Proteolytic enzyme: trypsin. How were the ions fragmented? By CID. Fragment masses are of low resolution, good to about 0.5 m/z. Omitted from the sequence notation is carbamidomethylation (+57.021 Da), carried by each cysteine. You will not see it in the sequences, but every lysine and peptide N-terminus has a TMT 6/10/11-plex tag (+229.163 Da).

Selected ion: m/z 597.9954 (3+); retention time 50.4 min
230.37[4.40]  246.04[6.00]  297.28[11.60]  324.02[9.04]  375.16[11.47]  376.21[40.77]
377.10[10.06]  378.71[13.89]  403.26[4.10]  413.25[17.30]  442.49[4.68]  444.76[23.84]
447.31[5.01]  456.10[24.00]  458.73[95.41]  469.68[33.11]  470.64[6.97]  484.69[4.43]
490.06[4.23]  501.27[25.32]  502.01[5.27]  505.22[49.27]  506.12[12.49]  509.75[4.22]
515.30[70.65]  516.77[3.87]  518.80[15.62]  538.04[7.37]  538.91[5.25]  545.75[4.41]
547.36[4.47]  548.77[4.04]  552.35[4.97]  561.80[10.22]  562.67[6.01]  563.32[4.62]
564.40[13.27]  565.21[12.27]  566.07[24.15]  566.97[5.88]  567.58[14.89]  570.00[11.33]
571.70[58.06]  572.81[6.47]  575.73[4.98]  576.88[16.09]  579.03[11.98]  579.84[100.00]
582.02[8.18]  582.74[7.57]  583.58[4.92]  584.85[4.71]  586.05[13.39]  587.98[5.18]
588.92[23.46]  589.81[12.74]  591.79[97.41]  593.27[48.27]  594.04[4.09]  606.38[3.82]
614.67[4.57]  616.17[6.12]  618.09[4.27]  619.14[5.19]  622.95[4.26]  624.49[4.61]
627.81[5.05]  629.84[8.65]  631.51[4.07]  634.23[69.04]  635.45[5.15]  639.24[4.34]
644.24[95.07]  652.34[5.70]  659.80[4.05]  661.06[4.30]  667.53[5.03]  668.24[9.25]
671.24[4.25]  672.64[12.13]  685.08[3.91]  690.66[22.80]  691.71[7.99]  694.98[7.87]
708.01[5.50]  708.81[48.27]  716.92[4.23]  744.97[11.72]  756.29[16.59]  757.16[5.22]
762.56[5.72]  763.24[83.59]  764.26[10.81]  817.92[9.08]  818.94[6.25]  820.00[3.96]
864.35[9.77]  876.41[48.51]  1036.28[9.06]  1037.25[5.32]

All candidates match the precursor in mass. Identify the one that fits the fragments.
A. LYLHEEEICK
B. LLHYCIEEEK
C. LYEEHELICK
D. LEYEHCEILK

Option B.

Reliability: 0.99
Peak identities:
376.21 y(1)
505.22 y(2)
634.23 y(3)
763.24 y(4)
876.41 y(5)
1036.28 y(6)
518.80 y(6) 2+
456.10 b(2)
593.27 b(3)
297.28 b(3) 2+
756.29 b(4)
378.71 b(4) 2+
458.73 b(5) 2+
515.30 b(6) 2+
579.84 b(7) 2+
644.24 b(8) 2+
708.81 b(9) 2+
377.10 y(1) 13C
506.12 y(2) 13C
757.16 b(4) 13C
764.26 y(4) 13C
1037.25 y(6) 13C